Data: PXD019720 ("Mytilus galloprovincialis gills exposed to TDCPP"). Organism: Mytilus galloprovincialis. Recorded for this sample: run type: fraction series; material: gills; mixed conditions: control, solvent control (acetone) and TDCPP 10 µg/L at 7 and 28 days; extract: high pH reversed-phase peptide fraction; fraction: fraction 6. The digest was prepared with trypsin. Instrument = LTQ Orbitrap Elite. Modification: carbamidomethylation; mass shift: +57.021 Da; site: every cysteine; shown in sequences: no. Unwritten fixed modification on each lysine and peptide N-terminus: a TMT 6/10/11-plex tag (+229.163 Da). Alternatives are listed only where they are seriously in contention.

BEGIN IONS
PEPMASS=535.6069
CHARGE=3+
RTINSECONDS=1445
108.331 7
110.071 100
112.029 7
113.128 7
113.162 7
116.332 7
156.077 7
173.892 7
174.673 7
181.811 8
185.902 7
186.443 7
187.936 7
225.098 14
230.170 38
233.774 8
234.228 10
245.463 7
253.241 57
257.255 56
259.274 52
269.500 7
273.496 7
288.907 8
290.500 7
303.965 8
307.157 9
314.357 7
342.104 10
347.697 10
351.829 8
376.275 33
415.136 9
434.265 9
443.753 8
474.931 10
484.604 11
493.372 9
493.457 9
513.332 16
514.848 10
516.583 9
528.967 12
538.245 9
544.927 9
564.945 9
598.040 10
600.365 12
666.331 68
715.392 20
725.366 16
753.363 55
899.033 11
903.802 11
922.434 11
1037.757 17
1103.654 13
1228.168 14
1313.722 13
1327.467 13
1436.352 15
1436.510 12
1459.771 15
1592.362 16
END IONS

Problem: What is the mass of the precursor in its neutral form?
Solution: 1603.799 Da, i.e. (m/z − 1.00728) × 3.

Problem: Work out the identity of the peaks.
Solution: 376.28 (y1+ +K), 513.33 (y2+ +H), 600.37 (y3+ +S), 715.39 (y4+ +D), 666.33 (b4+), 753.36 (b5+ +S), 725.37 (a5+), 110.07 (Imm-H), 230.17 (whole tag)

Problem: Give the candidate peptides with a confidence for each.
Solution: TYGDSHDSHK (99%)